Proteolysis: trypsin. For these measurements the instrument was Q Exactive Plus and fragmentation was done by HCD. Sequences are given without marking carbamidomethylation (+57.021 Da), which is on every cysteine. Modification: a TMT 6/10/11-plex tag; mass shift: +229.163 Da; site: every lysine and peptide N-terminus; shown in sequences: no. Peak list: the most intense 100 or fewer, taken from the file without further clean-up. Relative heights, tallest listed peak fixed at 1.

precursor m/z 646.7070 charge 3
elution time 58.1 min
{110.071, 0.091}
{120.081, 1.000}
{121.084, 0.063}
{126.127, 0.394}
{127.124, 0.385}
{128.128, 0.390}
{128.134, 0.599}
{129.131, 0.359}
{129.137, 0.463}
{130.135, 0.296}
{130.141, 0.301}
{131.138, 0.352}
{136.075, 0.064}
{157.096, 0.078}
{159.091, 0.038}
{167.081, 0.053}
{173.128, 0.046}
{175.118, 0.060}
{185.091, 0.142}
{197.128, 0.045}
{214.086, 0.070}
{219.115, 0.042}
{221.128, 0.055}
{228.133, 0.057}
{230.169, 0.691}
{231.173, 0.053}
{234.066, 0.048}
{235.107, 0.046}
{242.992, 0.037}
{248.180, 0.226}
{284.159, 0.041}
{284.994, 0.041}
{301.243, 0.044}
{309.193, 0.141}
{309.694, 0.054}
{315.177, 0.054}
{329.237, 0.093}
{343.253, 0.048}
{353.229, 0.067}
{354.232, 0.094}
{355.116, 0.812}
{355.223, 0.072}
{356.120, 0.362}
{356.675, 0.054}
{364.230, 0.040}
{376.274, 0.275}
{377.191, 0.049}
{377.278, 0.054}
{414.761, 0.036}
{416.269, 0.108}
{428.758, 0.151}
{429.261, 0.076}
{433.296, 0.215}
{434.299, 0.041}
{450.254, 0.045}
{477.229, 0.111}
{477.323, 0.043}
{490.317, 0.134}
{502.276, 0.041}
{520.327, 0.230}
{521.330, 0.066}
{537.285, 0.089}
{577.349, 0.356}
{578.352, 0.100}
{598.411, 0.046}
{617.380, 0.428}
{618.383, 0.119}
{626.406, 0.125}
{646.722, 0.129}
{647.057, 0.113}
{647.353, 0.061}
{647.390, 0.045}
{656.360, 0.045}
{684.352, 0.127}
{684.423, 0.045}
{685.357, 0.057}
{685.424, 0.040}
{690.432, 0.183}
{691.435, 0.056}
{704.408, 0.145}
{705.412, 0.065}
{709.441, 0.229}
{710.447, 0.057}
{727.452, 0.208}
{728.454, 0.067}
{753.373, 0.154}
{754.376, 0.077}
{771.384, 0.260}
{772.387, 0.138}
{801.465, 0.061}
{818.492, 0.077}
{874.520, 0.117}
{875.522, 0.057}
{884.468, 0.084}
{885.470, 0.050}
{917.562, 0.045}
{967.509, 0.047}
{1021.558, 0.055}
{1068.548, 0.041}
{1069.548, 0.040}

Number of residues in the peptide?
Its length is 13 residues.

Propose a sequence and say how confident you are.
1. VSPLTFM(+15.99)VQLSNK - 0.99

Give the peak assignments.
120.081 = imm(F), 230.169 = cleaved tag, 128.134 = tag reporter, 129.137 = tag reporter, 126.127 = tag reporter, 128.128 = tag reporter, 127.124 = tag reporter, 129.131 = tag reporter, 577.349 = y3, 131.138 = tag reporter, 130.141 = tag reporter, 130.135 = tag reporter, 376.274 = y1, 709.441 = b5-18, 727.452 = b5, 690.432 = y4, 490.317 = y2, 626.406 = b4, 874.520 = b6, 416.269 = b2, 578.352 = y3 M+1, 329.237 = b1, 818.492 = y5, 728.454 = b5 M+1, 121.084 = imm(F) M+1, 801.465 = y5-17, 875.522 = b6 M+1, 710.447 = b5-18 M+1, 691.435 = y4 M+1, 1021.558 = b7, 377.278 = y1 M+1, 231.173 = cleaved tag M+1, 598.411 = a4, 917.562 = y6, 301.243 = a1

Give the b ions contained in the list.
b1, b2, b4, b5, b6 and b7.